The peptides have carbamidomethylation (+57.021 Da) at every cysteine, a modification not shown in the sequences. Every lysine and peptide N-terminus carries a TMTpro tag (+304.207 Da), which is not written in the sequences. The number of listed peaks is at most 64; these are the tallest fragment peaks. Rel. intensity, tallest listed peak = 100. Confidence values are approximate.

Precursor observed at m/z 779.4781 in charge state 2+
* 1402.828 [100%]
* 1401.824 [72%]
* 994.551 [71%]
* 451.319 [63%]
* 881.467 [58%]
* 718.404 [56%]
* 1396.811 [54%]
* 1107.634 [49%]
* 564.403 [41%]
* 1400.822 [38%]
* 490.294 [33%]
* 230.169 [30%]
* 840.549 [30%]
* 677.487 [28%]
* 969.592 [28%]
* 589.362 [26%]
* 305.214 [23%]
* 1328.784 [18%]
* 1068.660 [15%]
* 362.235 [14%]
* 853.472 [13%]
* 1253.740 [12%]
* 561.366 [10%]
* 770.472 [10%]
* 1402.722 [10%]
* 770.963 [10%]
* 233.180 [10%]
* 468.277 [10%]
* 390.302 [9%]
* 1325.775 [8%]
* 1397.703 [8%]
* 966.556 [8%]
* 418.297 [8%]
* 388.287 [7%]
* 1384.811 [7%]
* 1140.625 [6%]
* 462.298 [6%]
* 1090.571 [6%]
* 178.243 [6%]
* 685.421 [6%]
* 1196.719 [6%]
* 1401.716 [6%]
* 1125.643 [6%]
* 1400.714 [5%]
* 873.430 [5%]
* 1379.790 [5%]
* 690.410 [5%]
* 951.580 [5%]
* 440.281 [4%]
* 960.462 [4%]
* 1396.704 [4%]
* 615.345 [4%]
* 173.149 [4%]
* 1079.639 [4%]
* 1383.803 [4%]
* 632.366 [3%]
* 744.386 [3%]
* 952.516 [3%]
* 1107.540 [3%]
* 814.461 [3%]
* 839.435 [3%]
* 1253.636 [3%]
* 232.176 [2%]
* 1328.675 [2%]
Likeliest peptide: GQVEYLLK
Probability: 0.99
Other contenders: none
Chemical formula: C60[13C]14H122N12[15N]4O19
Calculated mass: 1556.9423 Da
Peak assignments: 451.319: y1; 564.403: y2; 677.487: y3; 840.549: y4; 969.592: y5; 1068.660: y6; 1196.719: y7; 362.235: b1; 490.294: b2; 589.362: b3; 718.404: b4; 881.467: b5; 994.551: b6; 1107.634: b7; 951.580: y5-H2O; 462.298: a2; 561.366: a3; 690.410: a4; 853.472: a5; 966.556: a6; 1079.639: a7; 770.472: parent-H2O²⁺; 770.963: parent-NH3²⁺; 305.214: intact tag

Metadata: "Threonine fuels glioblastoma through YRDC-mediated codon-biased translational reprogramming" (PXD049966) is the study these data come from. This sample is of Homo sapiens origin. The sample: strain: GSC456; material: glioblastoma stem cells; health: glioblastoma; fraction: 04. For digestion, trypsin was used. Note that the data were acquired on Orbitrap Fusion Lumos with HCD fragmentation.